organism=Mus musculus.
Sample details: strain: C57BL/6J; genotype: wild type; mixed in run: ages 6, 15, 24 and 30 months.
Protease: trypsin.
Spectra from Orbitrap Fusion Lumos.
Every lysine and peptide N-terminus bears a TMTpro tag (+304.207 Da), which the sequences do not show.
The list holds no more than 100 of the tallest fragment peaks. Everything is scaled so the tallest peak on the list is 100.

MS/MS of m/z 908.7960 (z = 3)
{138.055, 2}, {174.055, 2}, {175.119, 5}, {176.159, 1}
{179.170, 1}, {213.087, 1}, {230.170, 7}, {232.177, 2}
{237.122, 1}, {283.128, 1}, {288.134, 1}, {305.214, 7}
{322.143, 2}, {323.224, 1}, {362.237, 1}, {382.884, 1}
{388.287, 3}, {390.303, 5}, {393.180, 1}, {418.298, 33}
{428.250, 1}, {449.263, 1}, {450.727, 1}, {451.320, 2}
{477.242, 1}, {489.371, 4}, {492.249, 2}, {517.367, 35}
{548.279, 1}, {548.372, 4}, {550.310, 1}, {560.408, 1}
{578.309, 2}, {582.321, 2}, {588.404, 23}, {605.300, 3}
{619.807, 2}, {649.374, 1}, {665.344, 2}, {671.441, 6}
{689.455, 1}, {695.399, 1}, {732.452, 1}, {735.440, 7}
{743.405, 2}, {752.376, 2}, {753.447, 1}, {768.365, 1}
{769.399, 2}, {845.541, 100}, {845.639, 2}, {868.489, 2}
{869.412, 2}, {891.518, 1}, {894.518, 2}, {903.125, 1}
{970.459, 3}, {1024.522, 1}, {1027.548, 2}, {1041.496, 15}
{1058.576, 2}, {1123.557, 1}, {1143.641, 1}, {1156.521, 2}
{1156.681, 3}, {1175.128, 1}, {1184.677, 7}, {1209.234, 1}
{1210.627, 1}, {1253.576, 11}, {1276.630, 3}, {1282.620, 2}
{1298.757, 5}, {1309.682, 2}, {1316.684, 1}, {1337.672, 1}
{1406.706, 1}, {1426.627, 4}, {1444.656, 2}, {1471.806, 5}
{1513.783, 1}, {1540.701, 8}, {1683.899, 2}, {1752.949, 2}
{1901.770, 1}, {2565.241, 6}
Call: GSESSKPW(kyn)PDATTYGAGSASR
Estimated probability: 90%
Competing matches: none found
Chemical formula: C104[13C]14H184N28[15N]4O41; Calculated monoisotopic mass: 2723.3648 Da; Explained intensity: 22%; Protein: Thyroid hormone receptor-associated protein 3 (Thrap3, Q569Z6); Location: 216-236; Precursor neutral mass: 2723.366 Da; Residues the ladder does not order: S2-E3, P7-W8, G17-S20
Fragment annotation:
1041.50: y11
1253.58: y13
1540.70: y15
305.21: tag ion
1184.68: b6
1471.81: b8
175.12: y1
1426.63: y14-17
1156.68: a6
605.30: y7
970.46: y10
869.41: y9
752.38: b5
1683.90: b10
578.31: b3
665.34: b4
1156.52: y12
768.37: y8
362.24: b1
477.24: y5
393.18: internal TYGA
903.13: precursor-17^3
548.28: y6